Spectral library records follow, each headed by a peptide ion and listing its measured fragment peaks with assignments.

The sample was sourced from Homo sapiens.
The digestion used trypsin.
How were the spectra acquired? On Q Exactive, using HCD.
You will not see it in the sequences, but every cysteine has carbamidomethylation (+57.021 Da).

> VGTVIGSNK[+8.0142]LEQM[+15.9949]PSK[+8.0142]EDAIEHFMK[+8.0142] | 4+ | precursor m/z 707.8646
```text
Peak: 101.071 / 7.8 "imm Q"
Peak: 110.072 / 51.6 "imm H"
Peak: 120.081 / 20.2 "imm F"
Peak: 129.102 / 16.1 "a2"
Peak: 136.075 / 8.1
Peak: 137.104 / 11.5
Peak: 137.116 / 76.1 "y1-H2O"
Peak: 155.117 / 17.4
Peak: 155.127 / 15.9 "y1"
Peak: 157.097 / 30.8 "b2"
Peak: 159.076 / 14.8 "internal-GT"
Peak: 173.128 / 48.2 "internal-TV-CO"
Peak: 183.112 / 12.7 "internal-TV-H2O"
Peak: 185.165 / 21.9 "internal-VI-CO"
Peak: 201.123 / 21.3 "internal-TV"
Peak: 212.139 / 29.2
Peak: 213.123 / 8.8
Peak: 213.159 / 7.9 "internal-VI"
Peak: 224.148 / 8.3 "internal-SK[+8.0142]"
Peak: 234.132 / 15.7
Peak: 240.134 / 100.0 "b3-H2O"
Peak: 251.158 / 7.7 "internal-NK[+8.0142]"
Peak: 258.144 / 58.9 "b3"
Peak: 285.133 / 8.7 "internal-HF"
Peak: 286.167 / 20.5 "y2"
Peak: 311.207 / 47.9
Peak: 321.200 / 14.3 "internal-PSK[+8.0142]"
Peak: 329.218 / 16.6 "a4"
Peak: 339.202 / 27.5 "b4-H2O"
Peak: 353.218 / 7.6
Peak: 357.213 / 13.6 "b4"
Peak: 371.229 / 9.2 "internal-GTVI"
Peak: 395.212 / 6.5 "internal-GSNK[+8.0142]"
Peak: 433.235 / 20.1 "y3"
Peak: 452.284 / 7.2 "b5-H2O"
Peak: 490.283 / 6.7
Peak: 508.299 / 12.5
Peak: 570.293 / 19.7 "y4"
Peak: 637.337 / 6.7
Peak: 654.355 / 8.6
Peak: 681.006 / 6.5
Peak: 699.336 / 14.1 "y5"
Peak: 700.351 / 6.5
Peak: 724.360 / 15.4 "y12²⁺"
Peak: 765.394 / 8.2
Peak: 766.050 / 16.1
Peak: 781.051 / 8.3
Peak: 787.052 / 25.6 "y20³⁺"
Peak: 798.395 / 6.7
Peak: 803.415 / 17.6
Peak: 812.421 / 7.3 "y6"
Peak: 824.746 / 21.9 "y21³⁺"
Peak: 883.453 / 14.2 "y7"
Peak: 889.470 / 6.5
Peak: 894.431 / 7.3 "y15-CH4SO²⁺"
Peak: 926.427 / 6.8 "y15²⁺"
Peak: 950.971 / 6.9 "y16-CH4SO²⁺"
Peak: 951.969 / 7.7
Peak: 982.969 / 11.5 "y16²⁺"
Peak: 998.482 / 11.8 "y8"
Peak: 1127.528 / 14.0 "y9"
Peak: 1148.072 / 6.9 "y20-CH4SO²⁺"
Peak: 1180.073 / 7.8 "y20²⁺"
Peak: 1447.730 / 10.1 "y12"
```
Conf.: almost certain, 99%